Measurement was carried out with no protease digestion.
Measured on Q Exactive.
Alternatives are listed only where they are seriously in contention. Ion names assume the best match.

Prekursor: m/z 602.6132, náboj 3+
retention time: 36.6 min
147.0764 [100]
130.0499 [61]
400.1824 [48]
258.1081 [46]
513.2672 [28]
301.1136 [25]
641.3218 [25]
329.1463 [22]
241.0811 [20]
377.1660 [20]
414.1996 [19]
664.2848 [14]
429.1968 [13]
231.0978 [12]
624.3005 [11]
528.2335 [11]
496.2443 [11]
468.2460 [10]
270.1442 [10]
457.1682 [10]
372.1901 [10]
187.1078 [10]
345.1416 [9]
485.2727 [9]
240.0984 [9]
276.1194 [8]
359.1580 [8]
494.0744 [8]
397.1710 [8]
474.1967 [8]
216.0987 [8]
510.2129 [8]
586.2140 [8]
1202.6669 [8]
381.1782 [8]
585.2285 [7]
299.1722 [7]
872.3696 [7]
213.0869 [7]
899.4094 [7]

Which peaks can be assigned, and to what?
* 147.0764 = y1
* 276.1194 = y2
* 377.1660 = y3
* 329.1463 = b3
* 400.1824 = b4
* 513.2672 = b5
* 641.3218 = b6
* 130.0499 = y1-NH3
* 258.1081 = y2-H2O
* 359.1580 = y3-H2O
* 496.2443 = b5-NH3
* 624.3005 = b6-NH3
* 187.1078 = a2
* 372.1901 = a4
* 485.2727 = a5
* 213.0869 = TE-H2O internal
* 216.0987 = QS internal
* 231.0978 = TE internal
* 299.1722 = NAL internal
* 301.1136 = DNA internal
* 345.1416 = SQE internal
* 414.1996 = DNAL internal

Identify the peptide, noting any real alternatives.
1. VDNALQSGNSQESVTEQ [very high, 99%]

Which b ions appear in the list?
b3, b4, b5 and b6.